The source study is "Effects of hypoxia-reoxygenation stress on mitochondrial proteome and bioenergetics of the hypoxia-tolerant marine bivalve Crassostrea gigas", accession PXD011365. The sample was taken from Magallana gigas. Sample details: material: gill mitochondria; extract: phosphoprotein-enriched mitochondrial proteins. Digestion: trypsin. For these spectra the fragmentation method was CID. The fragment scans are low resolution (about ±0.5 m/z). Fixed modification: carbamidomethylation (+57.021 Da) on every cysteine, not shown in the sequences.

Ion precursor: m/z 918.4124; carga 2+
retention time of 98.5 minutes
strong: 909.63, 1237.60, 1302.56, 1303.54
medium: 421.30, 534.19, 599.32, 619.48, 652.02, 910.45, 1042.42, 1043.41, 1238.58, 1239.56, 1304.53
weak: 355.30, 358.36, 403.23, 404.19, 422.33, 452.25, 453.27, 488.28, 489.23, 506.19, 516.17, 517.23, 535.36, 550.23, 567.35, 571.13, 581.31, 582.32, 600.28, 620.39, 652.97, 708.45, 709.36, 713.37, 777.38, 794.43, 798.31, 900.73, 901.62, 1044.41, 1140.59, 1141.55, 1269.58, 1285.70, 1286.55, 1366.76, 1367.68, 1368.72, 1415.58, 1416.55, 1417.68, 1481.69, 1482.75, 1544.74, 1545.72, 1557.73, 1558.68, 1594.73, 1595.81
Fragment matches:
* 550.23 = y5
* 713.37 = y6
* 1042.42 = y9
* 1302.56 = y11
* 652.02 = y11++
* 1415.58 = y12
* 708.45 = y12++
* 1544.74 = y13
* 421.30 = b3
* 534.19 = b4
* 794.43 = b6
* 1286.55 = b10
* 403.23 = b3-H2O
* 404.19 = b3-NH3
* 516.17 = b4-H2O
* 777.38 = b6-NH3
* 1269.58 = b10-NH3
* 1557.73 = b13-H2O
* 506.19 = a4
* 909.63 = precursor-H2O++
* 422.33 = b3 iso1
* 535.36 = b4 iso1
* 1043.41 = y9 iso1
* 1303.54 = y11 iso1
* 1416.55 = y12 iso1
* 1545.72 = y13 iso1
Candidate sequences:
#1 QYEIPYPTMYSSDNK (prob. 99%)
Calculated monoisotopic mass: 1834.8084 Da
Mass error: +1.0 ppm
Explained intensity: 58%
Bonds covered: 6 of 14
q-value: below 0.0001
Source protein: Glutathione S-transferase 3, mitochondrial (A0A8W8KKF6)
Position in protein: 42-56
Species: Magallana gigas
Neutral mass: 1834.810 Da